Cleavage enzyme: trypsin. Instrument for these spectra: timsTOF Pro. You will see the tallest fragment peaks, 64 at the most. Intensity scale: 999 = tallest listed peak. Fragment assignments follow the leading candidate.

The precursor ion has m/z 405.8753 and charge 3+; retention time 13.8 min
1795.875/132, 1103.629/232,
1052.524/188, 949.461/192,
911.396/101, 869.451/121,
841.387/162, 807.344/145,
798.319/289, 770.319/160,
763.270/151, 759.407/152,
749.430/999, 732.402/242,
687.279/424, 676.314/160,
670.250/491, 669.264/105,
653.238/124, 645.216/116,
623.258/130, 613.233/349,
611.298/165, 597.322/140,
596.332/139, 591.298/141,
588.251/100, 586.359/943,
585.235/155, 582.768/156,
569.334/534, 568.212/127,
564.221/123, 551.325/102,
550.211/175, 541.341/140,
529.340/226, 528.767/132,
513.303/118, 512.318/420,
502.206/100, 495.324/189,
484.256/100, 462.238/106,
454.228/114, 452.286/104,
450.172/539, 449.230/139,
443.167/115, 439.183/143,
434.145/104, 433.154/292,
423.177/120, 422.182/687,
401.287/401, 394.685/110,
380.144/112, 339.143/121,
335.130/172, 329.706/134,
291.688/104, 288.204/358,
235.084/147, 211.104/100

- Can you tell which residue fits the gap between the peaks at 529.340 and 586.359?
  The peaks are 57.019 apart, matching glycine (G) with residue mass 57.021.

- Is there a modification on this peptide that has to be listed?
  None to report.

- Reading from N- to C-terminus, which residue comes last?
  R, arginine.

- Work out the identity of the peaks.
  288.204 = y2, 401.287 = y3, 529.340 = y4, 586.359 = y5, 749.430 = y6, 687.279 = b6, 512.318 = y4-NH3, 569.334 = y5-NH3, 732.402 = y6-NH3, 869.451 = y7-NH3, 450.172 = b4-NH3, 613.233 = b5-NH3, 669.264 = b6-H2O, 670.250 = b6-NH3, 798.319 = b7-NH3, 911.396 = b8-NH3, 502.206 = int. SNHY

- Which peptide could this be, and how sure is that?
  QSNHYGQIIR
Confidence in the match: 99%

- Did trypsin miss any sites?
  No missed sites.